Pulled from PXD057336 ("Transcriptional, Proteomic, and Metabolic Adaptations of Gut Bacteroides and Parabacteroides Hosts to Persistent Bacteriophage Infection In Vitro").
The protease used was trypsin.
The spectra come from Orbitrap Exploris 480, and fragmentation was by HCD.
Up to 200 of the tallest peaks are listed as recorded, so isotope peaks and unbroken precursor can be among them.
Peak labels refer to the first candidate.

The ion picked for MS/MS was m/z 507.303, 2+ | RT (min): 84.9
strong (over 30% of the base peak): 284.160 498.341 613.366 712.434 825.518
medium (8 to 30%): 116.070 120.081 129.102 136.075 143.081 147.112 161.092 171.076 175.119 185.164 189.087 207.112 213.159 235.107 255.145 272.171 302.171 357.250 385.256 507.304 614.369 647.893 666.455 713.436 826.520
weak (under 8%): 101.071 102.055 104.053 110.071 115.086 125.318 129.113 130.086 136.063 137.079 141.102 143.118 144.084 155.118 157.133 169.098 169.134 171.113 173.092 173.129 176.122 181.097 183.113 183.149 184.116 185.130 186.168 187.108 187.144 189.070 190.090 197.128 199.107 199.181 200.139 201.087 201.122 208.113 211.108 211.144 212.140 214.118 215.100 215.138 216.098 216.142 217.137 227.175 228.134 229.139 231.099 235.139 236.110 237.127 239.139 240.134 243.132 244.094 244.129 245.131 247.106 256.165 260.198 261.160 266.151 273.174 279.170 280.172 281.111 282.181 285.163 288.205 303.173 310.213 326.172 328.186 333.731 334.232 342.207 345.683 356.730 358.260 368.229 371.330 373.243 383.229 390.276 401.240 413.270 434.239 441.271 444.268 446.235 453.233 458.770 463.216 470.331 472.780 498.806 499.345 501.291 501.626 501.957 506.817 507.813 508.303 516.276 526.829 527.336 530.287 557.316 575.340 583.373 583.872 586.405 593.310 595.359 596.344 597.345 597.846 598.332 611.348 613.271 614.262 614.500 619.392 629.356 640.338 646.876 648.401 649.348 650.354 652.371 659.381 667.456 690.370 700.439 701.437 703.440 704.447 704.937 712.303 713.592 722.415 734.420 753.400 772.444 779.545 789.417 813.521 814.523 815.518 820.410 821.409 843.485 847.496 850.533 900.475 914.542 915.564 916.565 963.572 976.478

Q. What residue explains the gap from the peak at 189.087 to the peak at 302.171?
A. The residue matching the gap of 113.084 is leucine or isoleucine (L/I), residue mass 113.084.

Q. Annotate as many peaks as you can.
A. y(1) +R 175.119, y(2) +P 272.171, y(3) +L 385.256, y(4) +L 498.341, y(5) +D 613.366, y(6) +V 712.434, y(7) +L 825.518, b(2) +ST 189.087, b(3) +L 302.171, b(4) +V 401.240, b(6) +DL 629.356, y(2)-NH3 255.145, y(3)-NH3 368.229, y(5)-H2O 595.359, y(5)-NH3 596.344, b(2)-H2O 171.076, b(3)-H2O 284.160, b(4)-H2O 383.229, a(2) 161.092, a(4) 373.243, precursor(2+) 507.304, LP-CO internal 183.149, LV-CO internal 185.164, TL-CO internal 187.144, TL-H2O internal 197.128, LL-CO internal 199.181, LP internal 211.144, LV internal 213.159, TL internal 215.138, LL internal 227.175, LVD internal 328.186, LVDL internal 441.271, imm. R 129.113, y(1) M+1 176.122, LV-CO internal M+1 186.168, b(2) M+1 190.090, TL internal M+1 216.142, y(2) M+1 273.174, b(3)-H2O M+1 285.163, b(3) M+1 303.173, y(4) M+1 499.345, y(5) M+1 614.369, y(6) M+1 713.436, y(7) M+1 826.520

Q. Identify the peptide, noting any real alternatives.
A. STLVDLLPR (prob. 99%)

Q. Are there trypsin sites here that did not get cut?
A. There are none.

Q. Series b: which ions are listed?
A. b2, b3, b4 and b6.

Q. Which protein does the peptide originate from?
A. ABC transporter, ATP-binding protein (BT_3386, Q8A2B9, Bacteroides thetaiotaomicron), residues 414 to 422; the same sequence is also encoded elsewhere (other genes: 16).

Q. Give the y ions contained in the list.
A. y1, y2, y3, y4, y5, y6 and y7.